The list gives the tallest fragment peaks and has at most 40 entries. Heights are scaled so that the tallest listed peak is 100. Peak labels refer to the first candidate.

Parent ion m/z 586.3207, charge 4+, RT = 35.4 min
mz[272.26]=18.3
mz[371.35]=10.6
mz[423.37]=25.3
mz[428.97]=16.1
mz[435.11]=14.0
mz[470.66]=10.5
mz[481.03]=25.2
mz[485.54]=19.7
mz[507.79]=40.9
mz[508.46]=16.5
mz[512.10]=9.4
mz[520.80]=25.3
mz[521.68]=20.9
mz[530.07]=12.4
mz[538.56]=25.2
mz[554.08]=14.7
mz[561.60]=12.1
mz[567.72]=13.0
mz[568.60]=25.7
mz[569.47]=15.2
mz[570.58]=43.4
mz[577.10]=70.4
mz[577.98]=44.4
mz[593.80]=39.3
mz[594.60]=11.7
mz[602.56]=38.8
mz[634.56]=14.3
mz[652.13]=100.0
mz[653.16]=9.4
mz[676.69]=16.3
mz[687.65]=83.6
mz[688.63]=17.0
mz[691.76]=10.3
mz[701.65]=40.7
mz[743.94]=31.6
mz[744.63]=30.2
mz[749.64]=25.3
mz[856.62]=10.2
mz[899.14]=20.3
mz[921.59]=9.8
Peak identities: y6+ (744.63), y8++ +QP (485.54), y9++ +A (520.80), y11++ +RA (634.56), y11+++ (423.37), y12++ +N (691.76), b10++ (538.56), b12++ +RA (652.13), b13++ +A (687.65), b16++ +QPL (856.62)
Best match: ADSIYQLGINRAAQPLSQLQR (prob. 0.90)
Mass error: +1.5 ppm
Explained intensity: 33%
Backbone bonds with an ion: 6 of 20
Order not shown by the fragments: A1-I9, R11-A12, Q14-P15, S17-R21

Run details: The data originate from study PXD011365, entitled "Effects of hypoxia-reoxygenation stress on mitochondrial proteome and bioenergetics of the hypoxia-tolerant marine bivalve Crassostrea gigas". The biological material was derived from Magallana gigas. The sample: material: gill mitochondria. Proteins were digested with trypsin. Ion dissociation was performed by CID. Fragment masses are of low resolution, good to about 0.5 m/z.